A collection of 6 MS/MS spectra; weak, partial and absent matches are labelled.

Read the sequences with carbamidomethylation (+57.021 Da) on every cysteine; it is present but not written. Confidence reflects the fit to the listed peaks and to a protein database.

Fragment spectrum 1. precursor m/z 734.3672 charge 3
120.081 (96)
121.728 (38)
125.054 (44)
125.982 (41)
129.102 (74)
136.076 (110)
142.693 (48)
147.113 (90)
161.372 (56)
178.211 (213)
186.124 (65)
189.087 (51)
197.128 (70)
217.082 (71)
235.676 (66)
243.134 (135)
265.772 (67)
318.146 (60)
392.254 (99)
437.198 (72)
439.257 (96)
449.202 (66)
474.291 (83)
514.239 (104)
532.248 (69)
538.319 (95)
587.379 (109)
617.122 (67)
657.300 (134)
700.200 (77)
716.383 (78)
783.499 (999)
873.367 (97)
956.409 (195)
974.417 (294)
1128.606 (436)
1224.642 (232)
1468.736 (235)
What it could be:
#1 SPEPM[Oxidation]VSETVSEEPVIEVVK: highly likely
Formula: C95H157N21O36S
Precursor error: -1.0 ppm
Fragment annotation:
| m/z | ion |
|---|---|
| 129.10 | y1-H2O+ |
| 147.11 | y1+ |
| 189.09 | internal SE-CO |
| 197.13 | internal PV |
| 217.08 | internal SE |
| 243.13 | internal IE |
| 392.25 | y7++ |
| 439.26 | internal EPVI |
| 474.29 | y4+ |
| 587.38 | y5+ |
| 657.30 | b6+ |
| 783.50 | y7+ |
| 873.37 | b8+ |
| 956.41 | b9-H2O+ |
| 974.42 | b9+ |
| 1128.61 | y10+ |

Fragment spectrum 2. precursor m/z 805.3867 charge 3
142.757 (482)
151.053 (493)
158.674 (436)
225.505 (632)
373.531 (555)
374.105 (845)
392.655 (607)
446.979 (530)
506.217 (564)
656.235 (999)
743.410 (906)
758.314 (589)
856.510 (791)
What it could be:
#1 [Gln->pyro-Glu]-QDM[Oxidation]PNAMTAAELTNALNLNNLR: about even
Fragment annotation:
| m/z | ion |
|---|---|
| 374.11 | b3+ |
| 656.24 | b6+ |
| 743.41 | y6+ |
| 856.51 | y7+ |

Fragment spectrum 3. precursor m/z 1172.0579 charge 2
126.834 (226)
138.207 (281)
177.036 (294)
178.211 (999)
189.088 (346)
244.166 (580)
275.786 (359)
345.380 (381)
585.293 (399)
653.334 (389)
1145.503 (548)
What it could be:
#1 LLDEDIEELKSETENPDEPK: about even
Fragment annotation:
| m/z | ion |
|---|---|
| 244.17 | y2+ |
| 585.29 | y5+ |
| 1145.50 | y10+ |

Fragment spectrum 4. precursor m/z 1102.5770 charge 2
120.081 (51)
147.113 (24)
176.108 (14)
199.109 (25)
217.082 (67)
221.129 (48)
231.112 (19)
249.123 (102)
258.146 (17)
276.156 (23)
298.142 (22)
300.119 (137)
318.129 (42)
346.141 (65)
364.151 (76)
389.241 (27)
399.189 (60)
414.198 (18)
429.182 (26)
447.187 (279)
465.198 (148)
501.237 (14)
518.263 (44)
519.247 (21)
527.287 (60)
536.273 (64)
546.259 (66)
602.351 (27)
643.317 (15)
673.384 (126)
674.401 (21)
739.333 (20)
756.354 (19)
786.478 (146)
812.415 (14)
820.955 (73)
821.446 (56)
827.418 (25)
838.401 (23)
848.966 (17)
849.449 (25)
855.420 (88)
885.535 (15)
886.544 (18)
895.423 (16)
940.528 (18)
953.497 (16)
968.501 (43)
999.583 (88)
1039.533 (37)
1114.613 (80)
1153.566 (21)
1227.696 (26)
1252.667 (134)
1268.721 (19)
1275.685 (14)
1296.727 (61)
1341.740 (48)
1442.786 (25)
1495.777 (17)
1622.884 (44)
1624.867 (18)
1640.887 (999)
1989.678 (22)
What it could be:
#1 FTDTVPTTNLDNVIANVIEK: almost certain
Formula: C97H158N24O34
Precursor error: +1.0 ppm
Fragment annotation:
| m/z | ion |
|---|---|
| 120.08 | F immonium |
| 147.11 | y1+ |
| 199.11 | internal PT |
| 217.08 | internal TD |
| 221.13 | a2+ |
| 231.11 | b2-H2O+ |
| 249.12 | b2+ |
| 258.15 | y2-H2O+ |
| 276.16 | y2+ |
| 300.12 | internal TDT-H2O |
| 318.13 | internal TDT |
| 346.14 | b3-H2O+ |
| 364.15 | b3+ |
| 389.24 | y3+ |
| 414.20 | internal PTTN |
| 447.19 | b4-H2O+ |
| 465.20 | b4+ |
| 546.26 | b5-H2O+ |
| 602.35 | y5+ |
| 673.38 | y6+ |
| 786.48 | y7+ |
| 820.96 | y15++ |
| 885.54 | y8+ |
| 999.58 | y9+ |
| 1114.61 | y10+ |
| 1227.70 | y11+ |
| 1341.74 | y12+ |
| 1442.79 | y13+ |
| 1622.88 | y15-H2O+ |
| 1640.89 | y15+ |

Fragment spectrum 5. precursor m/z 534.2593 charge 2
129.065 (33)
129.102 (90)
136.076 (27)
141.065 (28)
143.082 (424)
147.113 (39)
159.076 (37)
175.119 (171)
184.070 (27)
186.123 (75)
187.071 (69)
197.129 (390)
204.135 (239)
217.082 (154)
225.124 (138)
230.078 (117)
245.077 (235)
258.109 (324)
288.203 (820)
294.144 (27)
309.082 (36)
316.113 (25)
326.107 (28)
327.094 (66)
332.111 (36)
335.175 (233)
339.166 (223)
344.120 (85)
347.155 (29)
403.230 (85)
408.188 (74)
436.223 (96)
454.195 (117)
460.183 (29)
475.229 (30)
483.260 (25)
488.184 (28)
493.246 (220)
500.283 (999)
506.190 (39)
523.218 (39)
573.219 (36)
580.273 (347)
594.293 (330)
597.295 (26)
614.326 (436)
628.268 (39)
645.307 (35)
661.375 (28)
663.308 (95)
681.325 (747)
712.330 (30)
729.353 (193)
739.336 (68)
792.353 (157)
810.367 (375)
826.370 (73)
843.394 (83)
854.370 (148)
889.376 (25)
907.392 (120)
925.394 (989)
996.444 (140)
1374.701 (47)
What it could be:
#1 [Gln->pyro-Glu]-QINDNPDLR: almost certain
Formula: C44H70N14O17
Precursor error: -0.3 ppm
Fragment annotation:
| m/z | ion |
|---|---|
| 175.12 | y1+ |
| 197.13 | a2+ |
| 225.12 | b2+ |
| 288.20 | y2+ |
| 339.17 | b3+ |
| 344.12 | internal NDN |
| 403.23 | y3+ |
| 454.20 | b4+ |
| 483.26 | y4-NH3+ |
| 500.28 | y4+ |
| 597.30 | y5-NH3+ |
| 614.33 | y5+ |
| 712.33 | y6-NH3+ |
| 729.35 | y6+ |
| 826.37 | y7-NH3+ |
| 843.39 | y7+ |

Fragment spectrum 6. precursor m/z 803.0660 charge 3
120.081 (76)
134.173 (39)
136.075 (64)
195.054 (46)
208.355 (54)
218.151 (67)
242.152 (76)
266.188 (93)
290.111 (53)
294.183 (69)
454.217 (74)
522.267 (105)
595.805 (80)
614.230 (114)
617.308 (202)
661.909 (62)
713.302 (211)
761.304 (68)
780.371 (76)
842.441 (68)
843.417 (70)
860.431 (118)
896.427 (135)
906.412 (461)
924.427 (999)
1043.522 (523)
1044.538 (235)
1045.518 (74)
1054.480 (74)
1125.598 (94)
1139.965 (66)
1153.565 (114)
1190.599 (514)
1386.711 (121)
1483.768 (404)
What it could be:
#1 REM[Oxidation]ALYGSPPVFPEEEEVIAK: highly likely
Formula: C108H167N25O35S
Precursor error: -0.6 ppm
Fragment annotation:
| m/z | ion |
|---|---|
| 120.08 | F immonium |
| 136.08 | Y immonium |
| 218.15 | y2+ |
| 294.18 | internal PPV |
| 522.27 | y9++ |
| 595.81 | y10++ |
| 614.23 | internal PEEEE |
| 617.31 | b5+ |
| 713.30 | internal PEEEEV |
| 780.37 | b6+ |
| 860.43 | b8-CH4SO+ |
| 896.43 | a8+ |
| 906.41 | b8-H2O+ |
| 924.43 | b8+ |
| 1043.52 | y9+ |
| 1190.60 | y10+ |
| 1386.71 | y12+ |
| 1483.77 | y13+ |

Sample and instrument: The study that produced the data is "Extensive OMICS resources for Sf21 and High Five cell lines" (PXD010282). The study covers Spodoptera frugiperda and Trichoplusia ni. Cleavage enzyme: trypsin. Where isotope peaks gave a fragment's charge, it was converted to its singly charged m/z.